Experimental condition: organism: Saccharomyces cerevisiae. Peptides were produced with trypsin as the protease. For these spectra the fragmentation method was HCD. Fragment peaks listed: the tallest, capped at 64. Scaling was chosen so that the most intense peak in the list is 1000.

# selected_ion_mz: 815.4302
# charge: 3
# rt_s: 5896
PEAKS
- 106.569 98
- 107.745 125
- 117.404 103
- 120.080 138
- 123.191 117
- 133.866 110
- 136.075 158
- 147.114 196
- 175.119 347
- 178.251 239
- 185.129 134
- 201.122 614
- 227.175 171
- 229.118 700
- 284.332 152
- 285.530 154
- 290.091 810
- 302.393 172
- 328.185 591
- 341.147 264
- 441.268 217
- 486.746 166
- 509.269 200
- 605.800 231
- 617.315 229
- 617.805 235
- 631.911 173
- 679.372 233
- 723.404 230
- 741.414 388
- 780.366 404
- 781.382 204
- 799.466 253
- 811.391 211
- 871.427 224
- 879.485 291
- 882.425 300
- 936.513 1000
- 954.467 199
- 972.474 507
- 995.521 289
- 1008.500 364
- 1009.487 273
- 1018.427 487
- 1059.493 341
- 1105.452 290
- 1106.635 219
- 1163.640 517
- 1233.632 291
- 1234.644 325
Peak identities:
136.075	immonium Y
147.114	y1
201.122	y2-NH3
509.269	y4
605.800	b12^2
679.372	y6
811.391	b7
879.485	y8
882.425	b8
936.513	y9
995.521	b9
1106.635	y11
1163.640	y12
Best match: LM[Oxidation]AGHWVAISGAAGGLGSLAVQYAK (0.75) / LMAGHW[Oxidation]VAISGAAGGLGSLAVQYAK (0.10)
Measured neutral mass: 2443.269 Da